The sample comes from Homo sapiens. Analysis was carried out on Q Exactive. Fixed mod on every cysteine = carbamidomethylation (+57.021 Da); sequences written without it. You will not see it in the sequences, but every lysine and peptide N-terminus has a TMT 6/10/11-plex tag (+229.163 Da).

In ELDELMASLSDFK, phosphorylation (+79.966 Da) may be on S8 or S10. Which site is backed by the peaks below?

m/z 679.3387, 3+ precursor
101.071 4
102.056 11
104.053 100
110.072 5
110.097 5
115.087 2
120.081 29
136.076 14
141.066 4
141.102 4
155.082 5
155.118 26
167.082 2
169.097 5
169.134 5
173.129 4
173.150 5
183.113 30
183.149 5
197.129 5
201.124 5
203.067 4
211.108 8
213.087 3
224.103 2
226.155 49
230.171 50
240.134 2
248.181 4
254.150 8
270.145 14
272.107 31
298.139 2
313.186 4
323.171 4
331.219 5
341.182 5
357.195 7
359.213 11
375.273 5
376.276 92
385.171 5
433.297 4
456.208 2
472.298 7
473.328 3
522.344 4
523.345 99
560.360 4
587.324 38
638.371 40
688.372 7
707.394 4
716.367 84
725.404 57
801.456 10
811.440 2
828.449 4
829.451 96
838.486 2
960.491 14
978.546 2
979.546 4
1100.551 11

Localized to S8: ELDELMAS(ph)LSDFK. Agreement with y4 at 725.404 and y5 at 838.486 is found for S8 but not for S10.

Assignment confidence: confident
Peak identities:
- 102.056: imm(E)
- 104.053: imm(M)
- 120.081: imm(F)
- 173.129: internal-LS-CO
- 183.113: internal-LS-H2O
- 201.124: internal-LS
- 203.067: internal-SD
- 230.171: tag ion
- 331.219: a1
- 359.213: b1
- 376.276: y1
- 472.298: b2
- 523.345: y2
- 587.324: b3
- 638.371: y3
- 688.372: a4
- 707.394: y4-H2O
- 716.367: b4
- 725.404: y4
- 801.456: a5
- 811.440: b5-H2O
- 829.451: b5
- 838.486: y5
- 960.491: b6
- 978.546: y7-H3PO4
- 1100.551: b8-H3PO4